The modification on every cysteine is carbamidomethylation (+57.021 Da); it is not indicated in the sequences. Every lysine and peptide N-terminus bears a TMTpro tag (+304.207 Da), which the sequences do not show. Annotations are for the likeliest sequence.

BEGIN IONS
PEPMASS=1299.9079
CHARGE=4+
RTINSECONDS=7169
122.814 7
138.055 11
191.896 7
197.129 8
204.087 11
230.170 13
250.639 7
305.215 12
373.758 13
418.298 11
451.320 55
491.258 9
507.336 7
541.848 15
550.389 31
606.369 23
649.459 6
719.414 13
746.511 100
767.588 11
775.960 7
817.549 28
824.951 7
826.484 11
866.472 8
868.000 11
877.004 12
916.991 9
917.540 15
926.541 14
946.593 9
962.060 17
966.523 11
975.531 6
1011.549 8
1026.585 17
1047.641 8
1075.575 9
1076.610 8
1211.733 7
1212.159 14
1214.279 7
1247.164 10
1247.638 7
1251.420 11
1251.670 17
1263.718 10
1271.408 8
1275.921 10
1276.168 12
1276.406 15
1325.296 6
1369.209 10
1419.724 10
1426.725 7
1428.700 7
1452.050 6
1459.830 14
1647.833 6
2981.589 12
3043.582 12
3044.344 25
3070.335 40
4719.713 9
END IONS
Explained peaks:
| m/z | ion |
|---|---|
| 451.32 | y1 +K |
| 550.39 | y2 +V |
| 649.46 | y3 +V |
| 746.51 | y4 +P |
| 373.76 | y4^2+ |
| 817.55 | y5 +A |
| 946.59 | y6 +E |
| 1047.64 | y7 +T |
| 1263.72 | y9 +SE |
| 1459.83 | y11 +PV |
| 1212.16 | y17^2+ |
| 418.30 | b1 +L |
| 507.34 | b3^2+ +YK |
| 824.95 | b8^2+ |
| 975.53 | b11^2+ +TTV |
| 1075.58 | b13^2+ +AE |
| 541.85 | b4-H3PO4^2+ |
| 1211.73 | b5-H3PO4 |
| 606.37 | b5-H3PO4^2+ |
| 719.41 | b7-H3PO4^2+ |
| 775.96 | b8-H3PO4^2+ |
| 826.48 | b9-H3PO4^2+ |
| 866.47 | b9-H2O^2+ |
| 877.00 | b10-H3PO4^2+ |
| 916.99 | b10-H2O^2+ |
| 926.54 | b11-H3PO4^2+ |
| 966.52 | b11-H2O^2+ |
| 962.06 | b12-H3PO4^2+ |
| 1026.59 | b13-H3PO4^2+ |
| 197.13 | int(PV) |
| 305.22 | whole tag |
Rank 1: LYKS[Phospho]EPELTTVAEVDES[Phospho]NGEEKSEPVSETEAPVVK (prob. 0.75) / LYKS[Phospho]EPELTTVAEVDESNGEEKS[Phospho]EPVSETEAPVVK (prob. 0.20)
Too few site-determining ions to place the modification firmly.
Organism: Mus musculus | Measured neutral mass: 5195.602 Da

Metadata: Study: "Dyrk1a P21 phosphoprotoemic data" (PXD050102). The analysed material came from Mus musculus. Peptides were generated by digestion with trypsin. Recorded with HCD fragmentation (instrument: Orbitrap Fusion).